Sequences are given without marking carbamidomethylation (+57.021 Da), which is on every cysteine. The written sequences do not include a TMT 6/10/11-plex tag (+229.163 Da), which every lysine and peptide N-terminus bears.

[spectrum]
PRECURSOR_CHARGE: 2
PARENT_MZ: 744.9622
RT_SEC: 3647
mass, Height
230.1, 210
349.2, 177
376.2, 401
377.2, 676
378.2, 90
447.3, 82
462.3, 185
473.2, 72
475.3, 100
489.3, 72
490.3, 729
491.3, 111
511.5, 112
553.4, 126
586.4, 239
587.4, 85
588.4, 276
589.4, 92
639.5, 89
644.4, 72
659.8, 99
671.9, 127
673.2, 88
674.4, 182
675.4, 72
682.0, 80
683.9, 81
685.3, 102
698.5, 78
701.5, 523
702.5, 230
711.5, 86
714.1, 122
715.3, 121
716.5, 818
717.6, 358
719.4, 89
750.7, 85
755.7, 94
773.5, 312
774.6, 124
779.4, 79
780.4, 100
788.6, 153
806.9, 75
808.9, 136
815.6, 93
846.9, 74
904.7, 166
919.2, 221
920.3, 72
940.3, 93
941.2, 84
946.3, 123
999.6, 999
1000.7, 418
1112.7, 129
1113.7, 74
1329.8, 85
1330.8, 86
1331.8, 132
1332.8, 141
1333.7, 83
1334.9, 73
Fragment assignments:
376.2 → y1
447.3 → y2
716.5 → y5
815.6 → y6
999.6 → y8
1112.7 → y9
377.2 → b1
490.3 → b2
587.4 → b3
674.4 → b4
773.5 → b5
1113.7 → b9
698.5 → y5-H2O
473.2 → b2-NH3
349.2 → a1
462.3 → a2
378.2 → b1 iso1
491.3 → b2 iso1
675.4 → b4 iso1
717.6 → y5 iso1
774.6 → b5 iso1
1000.7 → y8 iso1
Candidates, best first:
1) FLPSVPTAAK, probability 0.99
Monoisotopic mass: 1487.9117 Da
Mass error: -1.3 ppm
Matched intensity: 54%
Backbone bonds with an ion: 7 of 9
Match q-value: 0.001
Neutral mass: 1487.910 Da

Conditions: The sample material stems from Pelagomonas calceolata. The sample: strain: CCMP1756; material: cells; medium: Aquil synthetic seawater; mixed conditions: iron replete, deplete and resupply at high and low light, day and night, plus pooled reference; fraction: 10. Proteolysis: trypsin. For these measurements the instrument was LTQ Orbitrap Velos and fragmentation was done by CID. Fragment m/z values are accurate only to about 0.5.